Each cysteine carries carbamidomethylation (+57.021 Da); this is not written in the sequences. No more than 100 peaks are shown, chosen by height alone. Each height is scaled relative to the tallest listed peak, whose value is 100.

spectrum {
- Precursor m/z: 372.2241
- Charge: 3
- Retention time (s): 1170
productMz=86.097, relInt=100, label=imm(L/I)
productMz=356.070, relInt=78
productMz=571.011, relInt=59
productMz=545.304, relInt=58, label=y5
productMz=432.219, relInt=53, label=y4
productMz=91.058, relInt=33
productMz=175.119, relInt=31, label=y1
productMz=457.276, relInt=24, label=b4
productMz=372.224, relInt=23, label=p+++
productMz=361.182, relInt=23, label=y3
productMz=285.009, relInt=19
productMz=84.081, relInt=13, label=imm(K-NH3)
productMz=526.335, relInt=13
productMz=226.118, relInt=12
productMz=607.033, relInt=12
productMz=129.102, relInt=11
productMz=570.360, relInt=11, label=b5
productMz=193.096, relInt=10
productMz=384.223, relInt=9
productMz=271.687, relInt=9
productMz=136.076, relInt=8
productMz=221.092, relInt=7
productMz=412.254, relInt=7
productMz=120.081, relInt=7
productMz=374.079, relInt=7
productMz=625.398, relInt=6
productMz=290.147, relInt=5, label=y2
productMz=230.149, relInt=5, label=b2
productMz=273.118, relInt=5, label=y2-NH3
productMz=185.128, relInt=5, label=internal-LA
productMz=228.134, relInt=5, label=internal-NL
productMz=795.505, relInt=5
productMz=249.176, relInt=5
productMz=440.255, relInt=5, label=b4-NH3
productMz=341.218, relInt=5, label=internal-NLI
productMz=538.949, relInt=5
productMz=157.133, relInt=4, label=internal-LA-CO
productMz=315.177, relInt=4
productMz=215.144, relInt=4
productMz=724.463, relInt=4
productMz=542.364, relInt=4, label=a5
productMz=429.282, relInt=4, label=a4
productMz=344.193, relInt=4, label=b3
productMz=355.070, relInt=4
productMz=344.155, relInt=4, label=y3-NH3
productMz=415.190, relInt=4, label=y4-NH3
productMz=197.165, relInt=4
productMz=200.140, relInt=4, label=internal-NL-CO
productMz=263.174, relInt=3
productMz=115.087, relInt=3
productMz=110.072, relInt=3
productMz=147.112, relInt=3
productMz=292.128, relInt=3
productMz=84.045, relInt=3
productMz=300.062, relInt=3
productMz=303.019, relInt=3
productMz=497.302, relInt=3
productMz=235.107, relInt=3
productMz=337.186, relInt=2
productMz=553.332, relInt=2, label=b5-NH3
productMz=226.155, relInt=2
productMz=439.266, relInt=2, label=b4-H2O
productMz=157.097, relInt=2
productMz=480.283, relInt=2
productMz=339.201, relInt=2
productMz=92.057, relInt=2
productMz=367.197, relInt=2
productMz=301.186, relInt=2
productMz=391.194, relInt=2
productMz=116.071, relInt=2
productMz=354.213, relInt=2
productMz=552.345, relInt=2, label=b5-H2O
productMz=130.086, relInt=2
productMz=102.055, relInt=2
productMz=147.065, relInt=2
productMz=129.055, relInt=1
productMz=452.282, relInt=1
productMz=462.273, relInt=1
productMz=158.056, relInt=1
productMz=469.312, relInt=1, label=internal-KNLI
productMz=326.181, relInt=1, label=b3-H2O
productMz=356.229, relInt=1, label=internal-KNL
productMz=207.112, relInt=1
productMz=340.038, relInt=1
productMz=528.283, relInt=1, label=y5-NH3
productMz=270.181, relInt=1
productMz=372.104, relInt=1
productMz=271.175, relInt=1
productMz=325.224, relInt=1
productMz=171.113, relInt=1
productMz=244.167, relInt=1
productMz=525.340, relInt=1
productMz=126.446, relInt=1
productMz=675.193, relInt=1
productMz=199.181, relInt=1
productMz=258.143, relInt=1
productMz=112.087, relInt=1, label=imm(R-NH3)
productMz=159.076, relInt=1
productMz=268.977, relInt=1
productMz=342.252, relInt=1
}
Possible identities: {"TKNLILAADR": "99%"}
Monoisotopic mass: 1113.6506 Da; Precursor error: -0.1 ppm; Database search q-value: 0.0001; Measured neutral mass: 1113.650 Da; Order not fixed by the main ion series: T1-K2

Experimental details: Species: Sordaria macrospora. Enzymatic digestion was performed using trypsin.